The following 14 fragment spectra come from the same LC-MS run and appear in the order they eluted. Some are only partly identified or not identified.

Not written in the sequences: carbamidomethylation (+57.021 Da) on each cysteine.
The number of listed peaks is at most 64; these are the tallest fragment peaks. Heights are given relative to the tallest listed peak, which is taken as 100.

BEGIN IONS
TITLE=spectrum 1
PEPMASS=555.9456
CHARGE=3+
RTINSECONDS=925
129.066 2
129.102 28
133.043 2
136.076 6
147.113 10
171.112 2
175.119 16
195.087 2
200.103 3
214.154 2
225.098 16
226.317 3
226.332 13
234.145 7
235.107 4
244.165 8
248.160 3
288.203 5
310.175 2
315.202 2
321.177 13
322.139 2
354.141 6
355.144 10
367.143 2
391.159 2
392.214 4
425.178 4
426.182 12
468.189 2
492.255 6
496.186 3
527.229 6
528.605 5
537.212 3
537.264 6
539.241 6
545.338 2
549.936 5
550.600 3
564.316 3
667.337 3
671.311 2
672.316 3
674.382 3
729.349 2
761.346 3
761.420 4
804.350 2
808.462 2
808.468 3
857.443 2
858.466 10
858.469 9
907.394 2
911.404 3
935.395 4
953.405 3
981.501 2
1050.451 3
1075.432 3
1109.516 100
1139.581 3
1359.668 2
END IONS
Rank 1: QLM[+15.9949]HSGHPSEKEIR isolated at M+1
Match probability: 90%
Calculated monoisotopic mass: 1663.8100 Da
Matched intensity: 13%
Backbone bonds with an ion: 7 of 13
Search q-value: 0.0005
Peaks accounted for: [(175.119, "y1+"), (214.154, "a2+"), (288.203, "y2+"), (545.338, "y4+"), (549.936, "p-NH3+++"), (674.382, "y5+"), (761.420, "y6+"), (858.469, "y7+"), (1139.581, "y10+"), (1359.668, "y12-CH4SO+")]

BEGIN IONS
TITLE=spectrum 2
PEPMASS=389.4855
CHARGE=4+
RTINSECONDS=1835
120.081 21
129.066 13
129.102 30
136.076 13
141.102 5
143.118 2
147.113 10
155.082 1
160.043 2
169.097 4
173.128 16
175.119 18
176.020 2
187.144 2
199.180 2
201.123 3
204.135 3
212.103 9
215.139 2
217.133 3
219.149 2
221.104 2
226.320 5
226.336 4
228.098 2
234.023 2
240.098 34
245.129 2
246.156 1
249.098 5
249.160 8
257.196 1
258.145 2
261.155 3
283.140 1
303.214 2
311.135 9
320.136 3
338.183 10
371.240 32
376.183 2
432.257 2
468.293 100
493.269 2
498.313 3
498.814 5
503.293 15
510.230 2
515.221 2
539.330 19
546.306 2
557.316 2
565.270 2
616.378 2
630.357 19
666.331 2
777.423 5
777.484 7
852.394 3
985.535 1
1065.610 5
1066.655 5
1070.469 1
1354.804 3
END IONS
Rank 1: SLLKKPDGVKIN[+0.9840]NK
Match probability: 60%
Next best: SLLKKPDGVKINN[+0.9840]K (10%)
These differ only in where the modification sits.
Peaks accounted for (first sequence): [(129.102, "y1-H2O+"), (147.113, "y1+"), (173.128, "a2+"), (201.123, "b2+"), (261.155, "y2+"), (376.183, "y3+"), (432.257, "b12+++"), (493.269, "y9++"), (557.316, "y10++"), (985.535, "y9+"), (1066.655, "b10+"), (1354.804, "y12+")]

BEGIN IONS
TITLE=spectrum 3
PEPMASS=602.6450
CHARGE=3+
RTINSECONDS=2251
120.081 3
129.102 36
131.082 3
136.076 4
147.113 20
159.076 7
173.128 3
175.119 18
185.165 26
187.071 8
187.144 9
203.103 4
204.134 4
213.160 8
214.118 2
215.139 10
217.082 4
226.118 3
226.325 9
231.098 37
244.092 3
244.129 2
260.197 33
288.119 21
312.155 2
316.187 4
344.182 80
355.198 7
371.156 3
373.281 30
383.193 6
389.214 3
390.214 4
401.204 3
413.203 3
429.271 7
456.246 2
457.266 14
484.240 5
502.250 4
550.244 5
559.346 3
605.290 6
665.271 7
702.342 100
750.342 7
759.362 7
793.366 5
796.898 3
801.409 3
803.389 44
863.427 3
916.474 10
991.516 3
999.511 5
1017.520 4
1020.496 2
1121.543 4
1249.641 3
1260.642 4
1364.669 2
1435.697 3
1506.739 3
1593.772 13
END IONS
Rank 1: VLSAADKTNIKN[+0.9840]CWGK
Match probability: 99%
Calculated monoisotopic mass: 1804.9142 Da
Matched intensity: 21%
Backbone bonds with an ion: 13 of 15
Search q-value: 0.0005
Peaks accounted for: [(129.102, "y1-H2O+"), (147.113, "y1+"), (185.165, "a2+"), (204.134, "y2+"), (213.160, "b2+"), (390.214, "y3+"), (550.244, "y4+"), (665.271, "y5+"), (793.366, "y6+"), (1020.496, "y8+"), (1121.543, "y9+"), (1249.641, "y10+"), (1364.669, "y11+"), (1435.697, "y12+"), (1506.739, "y13+"), (1593.772, "y14+")]

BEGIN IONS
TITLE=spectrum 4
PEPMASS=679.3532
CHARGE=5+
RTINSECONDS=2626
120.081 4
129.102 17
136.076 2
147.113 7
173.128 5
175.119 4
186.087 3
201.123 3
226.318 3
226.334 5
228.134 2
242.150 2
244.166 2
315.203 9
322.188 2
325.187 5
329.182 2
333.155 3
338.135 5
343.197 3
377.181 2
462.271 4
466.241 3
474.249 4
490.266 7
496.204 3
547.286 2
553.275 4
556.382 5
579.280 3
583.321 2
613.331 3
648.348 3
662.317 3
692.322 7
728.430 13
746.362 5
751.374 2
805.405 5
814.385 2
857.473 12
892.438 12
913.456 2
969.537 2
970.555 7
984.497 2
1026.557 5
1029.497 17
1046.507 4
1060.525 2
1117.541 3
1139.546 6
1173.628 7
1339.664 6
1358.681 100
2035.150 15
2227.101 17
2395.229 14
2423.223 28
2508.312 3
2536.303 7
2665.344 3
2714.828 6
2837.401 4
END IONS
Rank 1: TDRPLPENPYHSRPRPEPSPVIEGDLKPAK
Match probability: 90%
Calculated monoisotopic mass: 3391.7637 Da
Matched intensity: 33%
Backbone bonds with an ion: 8 of 29
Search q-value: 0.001
Peaks accounted for: [(129.102, "y1-H2O+"), (136.076, "Imm-Y"), (147.113, "y1+"), (201.123, "y2-NH3+"), (315.203, "y3+"), (556.382, "y5+"), (583.321, "b5+"), (728.430, "y7+"), (857.473, "y8+"), (970.555, "y9+"), (2227.101, "b19+"), (2395.229, "a21+"), (2423.223, "b21+"), (2508.312, "a22+"), (2536.303, "b22+"), (2665.344, "b23+"), (2837.401, "b25+")]

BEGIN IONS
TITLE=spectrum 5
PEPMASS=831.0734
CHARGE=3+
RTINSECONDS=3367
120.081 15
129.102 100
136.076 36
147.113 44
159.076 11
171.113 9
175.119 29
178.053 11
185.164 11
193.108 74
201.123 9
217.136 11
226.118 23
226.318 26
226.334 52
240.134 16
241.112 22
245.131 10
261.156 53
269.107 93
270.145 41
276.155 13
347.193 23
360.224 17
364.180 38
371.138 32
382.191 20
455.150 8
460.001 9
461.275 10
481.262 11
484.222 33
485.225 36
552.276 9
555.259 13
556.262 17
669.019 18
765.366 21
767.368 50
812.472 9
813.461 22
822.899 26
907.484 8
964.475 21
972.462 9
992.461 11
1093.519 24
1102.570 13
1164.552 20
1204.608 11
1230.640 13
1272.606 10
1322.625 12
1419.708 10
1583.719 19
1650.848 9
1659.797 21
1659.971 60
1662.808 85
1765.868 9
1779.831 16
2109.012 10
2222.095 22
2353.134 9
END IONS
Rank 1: HMLVEDDYTRPPEPVYSTVNK isolated at M+1
Match probability: 99%
Calculated monoisotopic mass: 2489.1897 Da
Matched intensity: 36%
Backbone bonds with an ion: 13 of 20
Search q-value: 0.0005
Peaks accounted for: [(129.102, "y1-H2O+"), (136.076, "Imm-Y"), (147.113, "y1+"), (241.112, "a2+"), (261.156, "y2+"), (269.107, "b2+"), (360.224, "y3+"), (364.180, "b3-H2O+"), (382.191, "b3+"), (461.275, "y4+"), (481.262, "b4+"), (907.484, "y8+"), (1230.640, "y11+"), (1583.719, "b13+"), (1650.848, "y14+"), (1765.868, "y15+"), (1779.831, "b15+"), (2109.012, "y18+"), (2222.095, "y19+"), (2353.134, "y20+")]

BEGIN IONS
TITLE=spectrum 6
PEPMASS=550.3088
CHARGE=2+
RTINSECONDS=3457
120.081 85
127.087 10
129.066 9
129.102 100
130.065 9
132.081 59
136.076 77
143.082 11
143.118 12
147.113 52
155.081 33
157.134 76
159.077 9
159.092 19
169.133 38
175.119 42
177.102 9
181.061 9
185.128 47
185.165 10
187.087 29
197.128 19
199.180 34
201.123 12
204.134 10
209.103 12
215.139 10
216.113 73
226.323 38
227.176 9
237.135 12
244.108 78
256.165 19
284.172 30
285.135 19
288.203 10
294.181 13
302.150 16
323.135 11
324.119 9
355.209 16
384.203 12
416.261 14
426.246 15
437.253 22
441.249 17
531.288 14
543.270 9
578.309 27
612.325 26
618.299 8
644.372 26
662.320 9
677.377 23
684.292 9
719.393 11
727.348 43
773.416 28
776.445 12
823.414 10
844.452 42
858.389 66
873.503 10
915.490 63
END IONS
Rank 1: ALAAELN[+0.9840]QLR
Match probability: 95%
Calculated monoisotopic mass: 1098.6033 Da
Matched intensity: 22%
Backbone bonds with an ion: 8 of 9
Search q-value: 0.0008
Peaks accounted for: [(157.134, "a2+"), (175.119, "y1+"), (185.128, "b2+"), (256.165, "b3+"), (288.203, "y2+"), (416.261, "y3+"), (531.288, "y4+"), (644.372, "y5+"), (773.416, "y6+"), (844.452, "y7+"), (915.490, "y8+")]

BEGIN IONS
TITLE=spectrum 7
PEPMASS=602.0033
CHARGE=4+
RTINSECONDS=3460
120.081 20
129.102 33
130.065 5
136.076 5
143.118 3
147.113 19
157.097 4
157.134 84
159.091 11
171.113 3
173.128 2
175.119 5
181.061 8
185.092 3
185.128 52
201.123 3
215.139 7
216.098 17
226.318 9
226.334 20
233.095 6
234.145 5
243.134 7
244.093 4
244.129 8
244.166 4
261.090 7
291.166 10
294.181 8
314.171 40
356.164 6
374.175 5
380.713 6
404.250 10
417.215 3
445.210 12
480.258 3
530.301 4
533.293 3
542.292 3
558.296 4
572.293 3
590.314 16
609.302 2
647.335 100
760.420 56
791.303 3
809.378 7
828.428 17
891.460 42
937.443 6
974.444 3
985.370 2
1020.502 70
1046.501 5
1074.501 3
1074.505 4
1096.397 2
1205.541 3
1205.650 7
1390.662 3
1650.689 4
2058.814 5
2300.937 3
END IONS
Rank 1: SQLECHSDQN[+0.9840]MHQAEEWFK
Match probability: 70%
Next best: SQLECHSDQ[+0.9840]NMHQAEEWFK (20%)
These differ only in where the modification sits.
Peaks accounted for (first sequence): [(120.081, "Imm-F"), (129.102, "y1-H2O+"), (147.113, "y1+"), (159.091, "Imm-W"), (216.098, "b2+"), (294.181, "y2+"), (480.258, "y3+"), (609.302, "y4+"), (809.378, "y6+"), (937.443, "y7+"), (1074.501, "y8+"), (1205.541, "y9+"), (1650.689, "y13+"), (2058.814, "y16-H2O+"), (2300.937, "y18-NH3+")]

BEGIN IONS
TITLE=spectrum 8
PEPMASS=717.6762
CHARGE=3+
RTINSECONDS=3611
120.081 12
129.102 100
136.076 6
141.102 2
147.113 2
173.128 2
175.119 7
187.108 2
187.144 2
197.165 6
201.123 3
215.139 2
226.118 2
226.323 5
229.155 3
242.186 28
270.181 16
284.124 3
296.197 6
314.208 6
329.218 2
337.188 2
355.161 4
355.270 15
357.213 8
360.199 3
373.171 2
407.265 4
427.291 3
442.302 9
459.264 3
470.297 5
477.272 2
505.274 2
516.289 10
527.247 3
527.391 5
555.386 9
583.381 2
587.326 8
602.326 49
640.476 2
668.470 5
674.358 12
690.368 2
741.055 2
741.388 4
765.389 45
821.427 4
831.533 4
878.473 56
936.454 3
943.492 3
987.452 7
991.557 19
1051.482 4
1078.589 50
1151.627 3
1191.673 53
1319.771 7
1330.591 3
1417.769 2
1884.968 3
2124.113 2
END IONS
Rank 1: LTGFHETSNIN[+0.9840]DFSAGVANR
Match probability: 90%
Calculated monoisotopic mass: 2150.0029 Da
Matched intensity: 12%
Backbone bonds with an ion: 11 of 19
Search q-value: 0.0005
Peaks accounted for: [(120.081, "Imm-F"), (175.119, "y1+"), (187.144, "a2+"), (215.139, "b2+"), (360.199, "y3+"), (459.264, "y4+"), (516.289, "y5+"), (587.326, "y6+"), (674.358, "y7+"), (821.427, "y8+"), (936.454, "y9+"), (987.452, "b9+"), (1051.482, "y10+"), (1330.591, "b12+")]

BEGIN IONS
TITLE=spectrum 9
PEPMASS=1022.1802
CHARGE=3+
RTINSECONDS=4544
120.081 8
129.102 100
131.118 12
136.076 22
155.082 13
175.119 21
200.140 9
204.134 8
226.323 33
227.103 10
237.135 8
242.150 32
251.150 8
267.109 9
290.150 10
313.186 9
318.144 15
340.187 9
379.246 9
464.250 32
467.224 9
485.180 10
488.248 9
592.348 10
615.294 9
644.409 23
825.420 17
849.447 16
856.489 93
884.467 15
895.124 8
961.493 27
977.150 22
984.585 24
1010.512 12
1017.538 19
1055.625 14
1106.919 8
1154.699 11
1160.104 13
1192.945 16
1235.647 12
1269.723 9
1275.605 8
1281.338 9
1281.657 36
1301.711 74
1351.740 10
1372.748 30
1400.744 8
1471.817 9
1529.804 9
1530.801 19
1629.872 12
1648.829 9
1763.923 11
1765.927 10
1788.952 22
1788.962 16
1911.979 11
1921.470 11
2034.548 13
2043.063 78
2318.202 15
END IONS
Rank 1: IQAGNMLGTACGTPGYVAPELLEQKPYGK isolated at M+1
Match probability: 90%
Calculated monoisotopic mass: 3062.5205 Da
Matched intensity: 35%
Backbone bonds with an ion: 11 of 28
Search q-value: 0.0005
Peaks accounted for: [(129.102, "y1-H2O+"), (136.076, "Imm-Y"), (204.134, "y2+"), (242.150, "b2+"), (313.186, "b3+"), (318.144, "int. PGY"), (340.187, "int. PEL"), (464.250, "y4+"), (467.224, "b5-NH3+"), (488.248, "int. PGYVA"), (592.348, "y5+"), (615.294, "b6+"), (849.447, "y7+"), (1301.711, "y11+"), (1372.748, "y12+"), (1471.817, "y13+"), (1788.952, "y16+")]

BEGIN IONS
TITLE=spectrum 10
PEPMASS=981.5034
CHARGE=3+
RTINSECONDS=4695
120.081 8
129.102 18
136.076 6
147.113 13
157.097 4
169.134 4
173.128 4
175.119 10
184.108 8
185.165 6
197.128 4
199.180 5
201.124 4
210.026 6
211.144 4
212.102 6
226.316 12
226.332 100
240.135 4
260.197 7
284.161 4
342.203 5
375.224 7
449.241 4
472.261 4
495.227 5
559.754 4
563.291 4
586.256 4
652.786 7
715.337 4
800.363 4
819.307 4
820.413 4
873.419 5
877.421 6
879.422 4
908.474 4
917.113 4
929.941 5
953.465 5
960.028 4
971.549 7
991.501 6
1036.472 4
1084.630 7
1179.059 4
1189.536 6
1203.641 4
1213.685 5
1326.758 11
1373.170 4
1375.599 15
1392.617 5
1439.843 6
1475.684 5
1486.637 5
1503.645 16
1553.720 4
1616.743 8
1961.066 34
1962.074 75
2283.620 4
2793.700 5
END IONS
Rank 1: NPPSARN[+0.9840]GGHEADAQILELNQQLLDLK
Match probability: 85%
Calculated monoisotopic mass: 2941.4894 Da
Matched intensity: 31%
Backbone bonds with an ion: 14 of 26
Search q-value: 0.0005
Peaks accounted for: [(129.102, "y1-H2O+"), (147.113, "y1+"), (184.108, "a2+"), (212.102, "b2+"), (260.197, "y2+"), (342.203, "int. LLD"), (375.224, "y3+"), (495.227, "b10++"), (559.754, "b11++"), (586.256, "b12-H2O++"), (652.786, "b13++"), (800.363, "b16-NH3++"), (929.941, "b18++"), (971.549, "y8+"), (1084.630, "y9+"), (1189.536, "b12+"), (1213.685, "y10+"), (1326.758, "y11+"), (1375.599, "b14+"), (1439.843, "y12+"), (1486.637, "b15-NH3+"), (1503.645, "b15+"), (1616.743, "b16+")]

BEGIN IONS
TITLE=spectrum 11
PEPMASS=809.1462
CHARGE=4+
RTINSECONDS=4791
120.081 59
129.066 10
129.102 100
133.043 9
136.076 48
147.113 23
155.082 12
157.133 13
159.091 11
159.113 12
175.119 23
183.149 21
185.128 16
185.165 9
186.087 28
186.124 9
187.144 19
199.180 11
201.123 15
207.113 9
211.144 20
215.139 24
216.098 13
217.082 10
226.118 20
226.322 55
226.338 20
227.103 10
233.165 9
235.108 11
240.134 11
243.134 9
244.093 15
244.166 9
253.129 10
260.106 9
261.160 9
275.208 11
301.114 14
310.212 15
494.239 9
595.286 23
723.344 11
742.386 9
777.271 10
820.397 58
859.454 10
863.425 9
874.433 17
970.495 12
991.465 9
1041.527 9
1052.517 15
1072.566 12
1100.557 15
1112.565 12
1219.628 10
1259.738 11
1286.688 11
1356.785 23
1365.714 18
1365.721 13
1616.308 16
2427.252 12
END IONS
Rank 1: KFLVFVANFDENDPKTFEGVDPQTTSMR isolated at M+1
Match probability: 55%
Peaks accounted for: [(120.081, "Imm-F"), (175.119, "y1+"), (186.124, "b3-H2O++"), (494.239, "y4+"), (595.286, "y5+"), (723.344, "y6+"), (820.397, "y7+"), (874.433, "b15-NH3++")]

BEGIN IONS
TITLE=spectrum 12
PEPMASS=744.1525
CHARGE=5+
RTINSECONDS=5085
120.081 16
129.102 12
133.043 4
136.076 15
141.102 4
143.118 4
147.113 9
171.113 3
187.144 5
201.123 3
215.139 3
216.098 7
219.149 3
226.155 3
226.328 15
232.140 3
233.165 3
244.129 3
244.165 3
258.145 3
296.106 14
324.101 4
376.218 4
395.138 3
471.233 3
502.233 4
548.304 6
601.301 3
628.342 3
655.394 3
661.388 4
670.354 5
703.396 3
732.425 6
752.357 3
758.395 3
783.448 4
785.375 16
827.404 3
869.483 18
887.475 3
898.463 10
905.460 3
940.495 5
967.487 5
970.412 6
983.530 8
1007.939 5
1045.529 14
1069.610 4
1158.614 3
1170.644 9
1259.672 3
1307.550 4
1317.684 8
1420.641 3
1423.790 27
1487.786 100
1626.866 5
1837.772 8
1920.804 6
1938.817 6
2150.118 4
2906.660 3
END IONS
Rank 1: VFSHPQDCAQHLMNGDTLSGVYTIFLN[+0.9840]GELSHK
Match probability: 90%
Calculated monoisotopic mass: 3715.7399 Da
Matched intensity: 31%
Backbone bonds with an ion: 12 of 32
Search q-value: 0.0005
Peaks accounted for: [(120.081, "Imm-F"), (129.102, "y1-H2O+"), (133.043, "Imm-C(cam)"), (136.076, "Imm-Y"), (147.113, "y1+"), (219.149, "a2+"), (244.129, "int. SGV"), (258.145, "int. LSG"), (471.233, "b4+"), (670.354, "y6+"), (785.375, "y7+"), (898.463, "y8+"), (940.495, "y17++"), (1045.529, "y9+"), (1158.614, "y10+"), (1259.672, "y11+"), (1307.550, "b11+"), (1420.641, "b12+"), (1837.772, "b16+"), (1920.804, "b17-H2O+"), (1938.817, "b17+")]

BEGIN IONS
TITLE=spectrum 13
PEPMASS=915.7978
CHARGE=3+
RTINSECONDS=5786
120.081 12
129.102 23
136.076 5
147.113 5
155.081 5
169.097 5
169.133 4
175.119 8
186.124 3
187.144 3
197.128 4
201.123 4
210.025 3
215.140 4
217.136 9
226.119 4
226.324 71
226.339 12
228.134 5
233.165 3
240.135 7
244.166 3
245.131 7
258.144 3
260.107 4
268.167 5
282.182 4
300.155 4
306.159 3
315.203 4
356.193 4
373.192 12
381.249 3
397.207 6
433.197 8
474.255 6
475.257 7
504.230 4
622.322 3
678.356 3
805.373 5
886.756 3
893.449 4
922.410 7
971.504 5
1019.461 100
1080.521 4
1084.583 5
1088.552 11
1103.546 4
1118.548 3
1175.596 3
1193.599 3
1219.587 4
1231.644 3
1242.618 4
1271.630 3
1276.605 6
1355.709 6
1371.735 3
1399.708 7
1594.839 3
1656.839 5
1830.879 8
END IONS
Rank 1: IMQMVDEKLPGLIGSIPGPFGEEMR isolated at M+1
Match probability: 99%
Calculated monoisotopic mass: 2743.3747 Da
Matched intensity: 48%
Backbone bonds with an ion: 13 of 24
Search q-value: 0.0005
Peaks accounted for: [(120.081, "Imm-F"), (155.081, "int. PG"), (175.119, "y1+"), (201.123, "int. SI"), (217.136, "a2+"), (240.135, "int. EK-H2O"), (245.131, "b2+"), (258.144, "int. EK"), (260.107, "int. MQ"), (268.167, "int. LPG"), (306.159, "y2+"), (373.192, "b3+"), (381.249, "int. LPGL"), (433.197, "y7++"), (504.230, "b4+"), (678.356, "b12++"), (922.410, "y8+"), (1019.461, "y9+"), (1088.552, "b9+"), (1219.587, "y11+"), (1242.618, "b11+"), (1276.605, "y12+"), (1355.709, "b12+"), (1594.839, "b15-H2O+"), (1656.839, "y16+")]

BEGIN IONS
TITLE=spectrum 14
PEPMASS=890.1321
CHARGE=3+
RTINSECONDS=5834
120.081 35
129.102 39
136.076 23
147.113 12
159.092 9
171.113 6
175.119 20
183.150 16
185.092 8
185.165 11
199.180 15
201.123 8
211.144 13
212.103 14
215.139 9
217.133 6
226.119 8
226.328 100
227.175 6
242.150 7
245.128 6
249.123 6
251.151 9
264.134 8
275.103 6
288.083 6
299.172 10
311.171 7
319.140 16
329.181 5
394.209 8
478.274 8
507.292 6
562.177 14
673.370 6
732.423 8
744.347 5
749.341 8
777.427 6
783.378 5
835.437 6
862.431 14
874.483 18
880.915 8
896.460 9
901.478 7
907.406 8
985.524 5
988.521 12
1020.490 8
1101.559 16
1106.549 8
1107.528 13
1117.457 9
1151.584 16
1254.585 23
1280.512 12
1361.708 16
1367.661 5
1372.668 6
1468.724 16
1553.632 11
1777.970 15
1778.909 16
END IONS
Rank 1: KNYVEDIPFLSPIYNPQEVFVR isolated at M+1
Match probability: 90%
Calculated monoisotopic mass: 2666.3744 Da
Matched intensity: 23%
Backbone bonds with an ion: 9 of 21
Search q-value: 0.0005
Peaks accounted for: [(120.081, "Imm-F"), (136.076, "Imm-Y"), (175.119, "y1+"), (226.119, "b2-NH3+"), (749.341, "b6+"), (777.427, "y6+"), (862.431, "b7+"), (874.483, "y7+"), (988.521, "y8+"), (1106.549, "b9+"), (1151.584, "y9+"), (1361.708, "y11+")]

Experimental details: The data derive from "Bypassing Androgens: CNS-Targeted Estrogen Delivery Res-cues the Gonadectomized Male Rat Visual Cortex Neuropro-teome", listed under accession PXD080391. organism=Rattus norvegicus. Proteins were subjected to digestion with trypsin. What were the spectra measured on? Orbitrap Exploris 480.